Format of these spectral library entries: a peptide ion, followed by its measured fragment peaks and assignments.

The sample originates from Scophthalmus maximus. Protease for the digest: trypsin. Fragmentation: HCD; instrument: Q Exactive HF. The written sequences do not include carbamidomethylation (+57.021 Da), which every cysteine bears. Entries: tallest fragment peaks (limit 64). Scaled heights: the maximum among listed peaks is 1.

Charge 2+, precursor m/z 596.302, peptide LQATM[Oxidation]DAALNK
110.071/0.06
120.081/0.05
129.102/1.00 [y1-H2O]
130.086/0.06 [y1-NH3]
131.118/0.21
136.075/0.08
147.113/0.15 [y1]
156.076/0.05
157.060/0.09
166.053/0.04
175.119/0.09
197.165/0.13
202.081/0.07
203.121/0.06
219.149/0.05
224.176/0.05
225.124/0.11 [b2-NH3]
225.160/0.06
226.119/0.09
235.145/0.07
242.150/0.30 [b2]
242.186/0.09
261.156/0.08 [y2]
263.139/0.04
313.043/0.04
313.188/0.06 [b3]
337.259/0.06
355.270/0.06
374.240/0.05 [y3]
409.219/0.04
445.277/0.06 [y4]
469.173/0.05
470.295/0.05
474.219/0.05
487.241/0.05
495.755/0.18
516.313/0.05 [y5]
530.756/0.08 [y10-H2O²⁺]
546.789/0.08
547.279/0.05
578.786/0.06
579.290/0.11
587.800/0.09
588.293/0.22
608.281/0.16
631.342/0.06 [y6]
637.330/0.04
723.307/0.20
765.383/0.07
778.373/0.06 [y7]
800.446/0.04
815.423/0.05 [y8-CH4SO]
838.335/0.48
879.428/0.10 [y8]
880.415/0.13
886.460/0.15 [y9-CH4SO]
929.506/0.06
933.427/0.06 [y9-NH3]
945.454/0.05
950.461/0.33 [y9]
951.426/0.95
961.466/0.07
990.503/0.16
1064.505/0.45
P(correct): 0.90

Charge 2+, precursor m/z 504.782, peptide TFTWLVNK
110.071/0.23
120.081/0.78 [imm F]
129.102/0.15 [y1-H2O]
130.086/0.08 [y1-NH3]
143.118/0.07
145.061/0.06
147.113/0.15 [y1]
159.092/0.04 [imm W]
165.102/0.08
169.133/0.06
173.129/0.05
199.181/0.11
217.134/0.08
221.128/0.45 [a2]
230.113/0.06
233.164/0.36
241.082/0.06
249.123/0.13 [b2]
251.151/0.10
258.109/0.06
260.198/0.12
261.158/0.19 [y2]
276.134/0.15
285.136/0.08
288.085/0.06
288.134/0.07
297.192/0.39
322.188/0.05
334.186/0.20
356.112/0.05
360.225/0.07 [y3]
373.134/0.06
378.213/0.11
389.223/0.06
397.256/0.26
401.219/0.09 [int TWL]
405.179/0.05
430.725/0.11
432.740/0.16
440.289/0.05
447.274/0.09
473.310/0.07 [y4]
487.225/0.06
496.326/0.12
520.201/0.04
528.160/0.07
575.362/0.06
593.376/1.00
616.817/0.08
620.351/0.29
623.320/0.06
633.287/0.06
659.387/0.09 [y5]
706.468/0.06
722.385/0.07
723.388/0.08
760.436/0.24 [y6]
763.484/0.14
767.415/0.17
780.380/0.05
781.368/0.09
864.473/0.05
878.506/0.10
993.536/0.10
P(correct): 0.99

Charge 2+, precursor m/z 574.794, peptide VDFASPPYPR
110.072/0.03
115.087/0.02
120.081/0.26 [imm F]
129.102/0.16
130.087/0.02
136.076/0.04 [imm Y]
147.113/0.05
156.077/0.07
157.097/0.06
175.120/0.03 [y1]
183.149/0.10
187.107/0.05 [a2]
191.118/0.02
198.125/0.03
211.144/0.06
214.156/0.02
215.103/0.08 [b2]
219.112/0.04
226.119/0.16
234.124/0.06
235.118/0.04
253.129/0.13
261.091/0.02
263.105/0.03
271.140/0.06
272.174/0.03 [y2]
306.147/0.03 [int FAS]
315.174/0.07 [y5²⁺]
334.141/0.02 [int DFA]
339.203/0.09
340.161/0.04
349.172/0.05
349.683/0.03 [y6-H2O²⁺]
362.172/0.07 [b3]
403.163/0.02
433.207/0.02 [b4]
439.231/0.04
452.286/0.02
461.239/0.08
509.765/0.02
510.256/0.13
512.236/0.07
518.769/1.00
532.289/0.08 [y4]
550.266/0.02
557.290/0.02
568.274/0.06
611.308/0.03
629.340/0.38 [y5]
698.336/0.24
716.373/0.28 [y6]
731.335/0.11
787.409/0.14 [y7]
811.419/0.29
878.409/0.03
889.477/0.02
921.464/0.03
922.451/0.09
934.478/0.10 [y8]
939.479/0.26
992.451/0.02
1036.534/0.12
1049.501/0.07 [y9]
1050.520/0.03
P(correct): 0.90

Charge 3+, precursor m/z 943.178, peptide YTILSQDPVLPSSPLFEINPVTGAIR
120.081/0.23 [imm F]
136.076/0.07 [imm Y]
169.133/0.07 [int PV-CO]
175.119/0.14 [y1]
183.149/0.11 [int LP-CO]
197.128/0.08 [int PV]
211.144/0.11 [int LP]
236.103/0.07
254.114/0.19 [int PSS-H2O]
272.124/0.08 [int PSS]
277.118/0.09 [int FE]
357.220/0.08 [y7²⁺]
360.192/0.18 [b3-H2O]
378.202/0.08 [b3]
416.261/0.11 [y4]
444.209/0.08 [int LSQD]
482.261/0.12 [int PSSPL]
487.256/0.15 [int PLFE]
491.287/0.10 [b4]
517.310/0.14 [y5]
542.755/0.14
543.254/0.14
600.338/0.07 [int PLFEI]
616.316/0.10
629.332/0.09 [int PSSPLF]
640.331/0.12
659.373/0.10
706.381/0.06 [b6]
713.431/1.00 [y7]
713.906/0.21 [y13²⁺]
714.425/0.50
740.360/0.06
753.416/0.07
757.431/0.08
758.372/0.29
803.395/0.08 [b7-H2O]
821.405/0.27 [b7]
821.961/0.09
827.474/0.96 [y8]
838.442/0.11
849.466/0.42 [y16²⁺]
871.457/0.16
876.477/0.13
878.507/0.11
886.410/0.06
906.008/0.08 [y17²⁺]
928.038/0.09
940.559/0.44 [y9]
975.545/0.12
977.493/0.07
985.504/0.12
999.514/0.11 [b9-H2O]
1017.526/0.23 [b9]
1069.601/0.37 [y10]
1084.503/0.30
1085.506/0.36
1112.599/0.17 [b10-H2O]
1130.609/0.38 [b10]
1216.669/0.32 [y11]
1329.756/0.07 [y12]
1383.722/0.06 [b13-H2O]
1401.732/0.06 [b13]
1426.809/0.23 [y13]
1697.937/0.12 [y16]
P(correct): 0.99

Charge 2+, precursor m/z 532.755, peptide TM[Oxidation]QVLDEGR
110.071/0.04
124.039/0.06
129.102/0.05
143.118/0.08
147.113/0.04
150.055/0.12
151.063/0.10
157.097/0.20
167.082/0.07
168.067/0.06
171.113/0.06
175.119/0.06 [y1]
185.092/0.18 [b2-CH4SO]
188.039/0.05
200.140/0.04
204.135/0.04
205.065/0.04
214.053/0.35
231.080/0.04 [b2-H2O]
232.140/0.15 [y2]
249.091/0.53 [b2]
260.197/0.02
266.117/0.04
267.109/0.08
272.169/0.04
276.101/0.05 [int M[Oxidation]Q]
311.173/0.05
313.150/0.05 [b3-CH4SO]
314.183/0.03
315.167/0.04
332.193/0.06
359.140/0.04 [b3-H2O]
361.183/0.27 [y3]
375.172/0.04 [int M[Oxidation]QV]
377.148/0.23 [b3]
380.194/0.05
399.710/0.06 [y7-H2O²⁺]
433.238/0.03
443.235/0.10
448.221/0.06
450.233/0.04 [y8-CH4SO²⁺]
458.206/0.04 [b4-H2O]
464.717/0.04
476.212/0.32
478.743/0.10
482.232/0.09 [y8²⁺]
491.751/0.05
492.245/0.06
500.757/0.18 [p-CH4SO²⁺]
514.300/0.05
515.260/0.04
523.763/0.04
524.249/0.04
572.275/0.04 [b5-NH3]
589.294/0.71
685.363/0.08
688.362/0.50 [y6]
764.389/0.05
798.427/0.19
799.397/0.30 [y7-NH3]
816.420/1.00 [y7]
893.429/0.08
963.466/0.04
964.470/0.09
P(correct): 0.99

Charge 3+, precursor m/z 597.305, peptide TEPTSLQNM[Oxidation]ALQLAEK
110.071/0.54
113.071/0.28
120.081/0.34
129.102/0.39 [y1-H2O]
130.086/0.16 [y1-NH3]
136.076/0.27
140.071/0.26
143.118/0.16
147.113/0.41 [y1]
159.092/0.32
161.074/0.55
171.113/0.17
173.129/0.13
175.120/0.33
185.092/0.16
199.108/0.27
203.103/0.97 [a2]
209.103/0.15
230.078/0.31
231.097/0.73 [b2]
256.143/0.16
268.132/0.14
284.140/0.17
290.117/0.58
318.112/0.35
347.191/0.25 [y3]
363.200/0.18
394.687/0.26
399.222/0.14 [int PTSL]
438.748/0.22
460.275/0.28 [y4]
499.615/0.17
506.244/0.14
525.786/0.15
548.286/0.15
549.274/0.27
554.288/0.18
560.274/0.17
571.315/0.36 [y5-NH3]
572.300/0.14 [y10-H2O²⁺]
588.330/0.31 [y5]
638.837/0.98
640.448/0.16
641.321/0.18 [int PTSLQN]
689.360/0.30
689.865/0.33
701.423/0.43 [y6]
702.415/0.17
709.340/0.15
710.335/0.19
748.409/0.18 [y14-CH4SO²⁺]
772.451/0.45 [y7]
780.408/0.34 [y14²⁺]
781.401/0.31
788.372/0.17
795.417/0.13
809.425/0.26
821.410/0.20
876.484/1.00
914.461/0.24
925.421/0.31
1016.513/0.13 [y9-NH3]
1033.540/0.22 [y9]
1055.551/0.18
P(correct): 0.99